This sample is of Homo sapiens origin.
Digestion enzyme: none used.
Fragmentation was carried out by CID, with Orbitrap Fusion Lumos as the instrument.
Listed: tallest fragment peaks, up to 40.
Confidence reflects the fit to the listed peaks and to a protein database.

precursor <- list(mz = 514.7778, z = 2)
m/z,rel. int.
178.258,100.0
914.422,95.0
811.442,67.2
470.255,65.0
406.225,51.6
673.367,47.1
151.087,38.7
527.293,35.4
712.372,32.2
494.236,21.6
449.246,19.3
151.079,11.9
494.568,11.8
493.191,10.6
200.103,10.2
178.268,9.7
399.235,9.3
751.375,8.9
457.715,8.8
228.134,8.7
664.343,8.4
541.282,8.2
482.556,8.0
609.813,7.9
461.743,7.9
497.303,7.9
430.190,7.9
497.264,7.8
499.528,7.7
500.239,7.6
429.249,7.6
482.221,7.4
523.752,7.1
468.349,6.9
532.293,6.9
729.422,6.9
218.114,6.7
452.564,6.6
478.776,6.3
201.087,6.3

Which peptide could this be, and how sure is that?
REIQGQVQA (prob. 98%)

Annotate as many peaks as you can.
811.44 -> b7, 470.26 -> b8 2+, 406.23 -> b7 2+, 527.29 -> b4, 712.37 -> b6, 200.10 -> y2-H2O, 399.24 -> b3, 461.74 -> b8-NH3 2+, 218.11 -> y2, 201.09 -> y2-NH3

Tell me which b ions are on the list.
b3, b4, b6, b7 and b8.